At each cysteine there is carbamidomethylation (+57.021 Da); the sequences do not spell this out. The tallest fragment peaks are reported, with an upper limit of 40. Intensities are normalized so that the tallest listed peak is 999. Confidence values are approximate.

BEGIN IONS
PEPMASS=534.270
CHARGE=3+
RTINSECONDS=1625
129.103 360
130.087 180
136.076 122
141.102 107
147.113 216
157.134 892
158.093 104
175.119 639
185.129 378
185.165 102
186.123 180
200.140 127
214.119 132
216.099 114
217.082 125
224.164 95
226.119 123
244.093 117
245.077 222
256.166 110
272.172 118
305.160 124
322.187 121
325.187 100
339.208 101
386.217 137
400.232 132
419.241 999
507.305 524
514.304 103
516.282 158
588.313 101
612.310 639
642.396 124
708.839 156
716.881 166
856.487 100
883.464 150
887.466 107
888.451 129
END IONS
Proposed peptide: IADAEDVVQDAWLR
Estimated confidence: weak, 60%
Runners-up: anything else [weak, 40%]
Measured neutral mass: 1599.788 Da
Identified fragments:
175.119 → y1
887.466 → y7
708.839 → y12^2
185.129 → b2
158.093 → y1-NH3
157.134 → a2

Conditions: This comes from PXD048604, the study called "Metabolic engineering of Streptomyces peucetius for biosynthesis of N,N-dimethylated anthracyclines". Sample species: Streptomyces peucetius subsp. caesius. Protein digestion was performed with trypsin. Instrument: Q Exactive HF (fragmentation by HCD).